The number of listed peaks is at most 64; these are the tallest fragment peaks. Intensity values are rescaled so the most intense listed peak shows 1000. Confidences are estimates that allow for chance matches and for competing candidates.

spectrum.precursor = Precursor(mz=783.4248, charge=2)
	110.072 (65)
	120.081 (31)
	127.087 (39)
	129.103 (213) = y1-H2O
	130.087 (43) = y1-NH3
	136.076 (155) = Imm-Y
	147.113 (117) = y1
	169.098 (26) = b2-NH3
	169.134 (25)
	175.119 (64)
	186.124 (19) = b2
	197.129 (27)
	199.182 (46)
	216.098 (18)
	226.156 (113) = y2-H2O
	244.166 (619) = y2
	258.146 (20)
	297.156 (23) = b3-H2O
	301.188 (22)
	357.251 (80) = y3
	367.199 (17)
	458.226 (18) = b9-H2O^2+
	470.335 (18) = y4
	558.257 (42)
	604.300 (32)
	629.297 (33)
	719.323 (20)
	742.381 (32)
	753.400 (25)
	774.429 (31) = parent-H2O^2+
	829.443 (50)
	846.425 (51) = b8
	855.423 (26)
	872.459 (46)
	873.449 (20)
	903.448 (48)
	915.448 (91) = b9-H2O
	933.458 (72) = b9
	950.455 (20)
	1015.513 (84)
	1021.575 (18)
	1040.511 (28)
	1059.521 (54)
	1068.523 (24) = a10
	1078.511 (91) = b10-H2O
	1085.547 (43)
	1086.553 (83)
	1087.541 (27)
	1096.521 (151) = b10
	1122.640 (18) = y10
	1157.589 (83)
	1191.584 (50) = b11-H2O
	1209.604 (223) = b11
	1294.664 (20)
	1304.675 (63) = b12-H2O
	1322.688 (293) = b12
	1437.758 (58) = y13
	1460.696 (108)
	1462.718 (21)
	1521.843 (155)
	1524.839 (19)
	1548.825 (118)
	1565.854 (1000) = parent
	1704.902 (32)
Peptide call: KGEETSTLSYLLPK [secure]
Mods: none
Elemental formula: C70H116N16O24
Calculated mass: 1564.8348 Da
Mass error: +0.1 ppm
Share of listed intensity explained: 69%
Bond coverage: 9 of 13
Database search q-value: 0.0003
Measured neutral mass: 1564.835 Da
Residues the ladder does not order: T5-L8

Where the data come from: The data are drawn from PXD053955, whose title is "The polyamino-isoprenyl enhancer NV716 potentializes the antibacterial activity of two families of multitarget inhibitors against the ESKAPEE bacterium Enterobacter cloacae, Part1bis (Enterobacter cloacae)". The sample was sourced from Enterobacter cloacae. Sample details: strain: ATCC 23355; material: cell lysate; extract: streptavidin enrichment of click-labelled proteins. Cleaved with trypsin. Acquisition was done on Q Exactive Plus. The software merged each recognised isotope cluster into one peak at charge 1.